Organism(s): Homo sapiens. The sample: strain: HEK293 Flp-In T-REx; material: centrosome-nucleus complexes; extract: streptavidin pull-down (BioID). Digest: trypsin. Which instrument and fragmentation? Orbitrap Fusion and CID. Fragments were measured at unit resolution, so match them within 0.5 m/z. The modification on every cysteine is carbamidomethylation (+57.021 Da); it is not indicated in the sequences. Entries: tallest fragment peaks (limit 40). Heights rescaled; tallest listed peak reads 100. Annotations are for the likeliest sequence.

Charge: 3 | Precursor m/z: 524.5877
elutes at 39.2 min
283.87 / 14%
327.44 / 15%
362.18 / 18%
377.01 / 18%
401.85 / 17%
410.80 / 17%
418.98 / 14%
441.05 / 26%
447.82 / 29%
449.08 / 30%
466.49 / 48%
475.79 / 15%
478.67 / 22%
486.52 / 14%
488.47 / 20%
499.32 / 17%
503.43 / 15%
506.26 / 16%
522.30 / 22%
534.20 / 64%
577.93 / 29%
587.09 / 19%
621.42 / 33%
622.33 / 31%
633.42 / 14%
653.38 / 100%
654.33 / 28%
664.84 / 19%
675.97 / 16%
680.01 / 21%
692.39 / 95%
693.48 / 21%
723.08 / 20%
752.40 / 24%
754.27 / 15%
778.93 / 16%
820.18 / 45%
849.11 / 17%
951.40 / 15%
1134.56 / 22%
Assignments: b6++ = 327.44; y3+ = 362.18; b7++ = 377.01; y7-H2O++ = 401.85; y7++ = 410.80; b8++ = 441.05; y4+ = 522.30; y5+ = 621.42; b6+ or y12++ = 653.38; y6+ = 692.39; y6+ 13C = 693.48; b7+ = 752.40; b9+ = 951.40
Candidate peptides:
1. HESLADVQAVCSQK 90%
PTMs: only the fixed ones; Chemical formula: C64H106N20O24S; Monoisotopic mass: 1570.7410 Da; Explained intensity: 40%; Measured neutral mass: 1570.741 Da; Peptide ends: one end was not made by the enzyme; Stretches of unproven order: H1-D6, S12-K14